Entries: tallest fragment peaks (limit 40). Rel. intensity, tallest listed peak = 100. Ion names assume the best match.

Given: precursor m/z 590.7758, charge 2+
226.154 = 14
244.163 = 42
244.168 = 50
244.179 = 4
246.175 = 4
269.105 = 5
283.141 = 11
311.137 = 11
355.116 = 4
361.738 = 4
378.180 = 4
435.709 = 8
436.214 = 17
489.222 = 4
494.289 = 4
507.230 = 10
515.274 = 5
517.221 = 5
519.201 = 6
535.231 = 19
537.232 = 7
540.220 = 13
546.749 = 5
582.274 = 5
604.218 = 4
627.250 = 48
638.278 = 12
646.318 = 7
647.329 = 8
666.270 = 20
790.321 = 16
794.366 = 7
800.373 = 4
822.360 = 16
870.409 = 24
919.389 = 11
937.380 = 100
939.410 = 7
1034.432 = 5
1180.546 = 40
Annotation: y2 = 244.17, y5 = 515.27, y6 = 646.32, y8 = 870.41, y8(2+) = 435.71, b2 = 311.14, b4 = 535.23, b5 = 666.27, b7 = 822.36, b8 = 937.38, b9 = 1034.43, y2-18 = 226.15, b4-18 = 517.22, b8-18 = 919.39, a2 = 283.14, a4 = 507.23, a7 = 794.37, parent = 1180.55, int. HM = 269.11, int. YSHM = 519.20
Sequence: FYSHMGVDPK
Reliability: 99%
Also possible: none in contention
PTMs: none
Elemental formula: C54H77N13O15S
Calculated mass: 1179.5383 Da
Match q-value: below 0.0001
Neutral mass: 1179.537 Da
Order taken from the database: F1-Y2, S3-H4, G6-V7

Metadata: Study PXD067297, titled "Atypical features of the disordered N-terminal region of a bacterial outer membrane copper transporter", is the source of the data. The sample analysed here came from Caulobacter vibrioides NA1000. Conditions of this sample: strain: NA1000; medium: PYE. Digestion was done with trypsin. Instrument for these spectra: timsTOF Pro.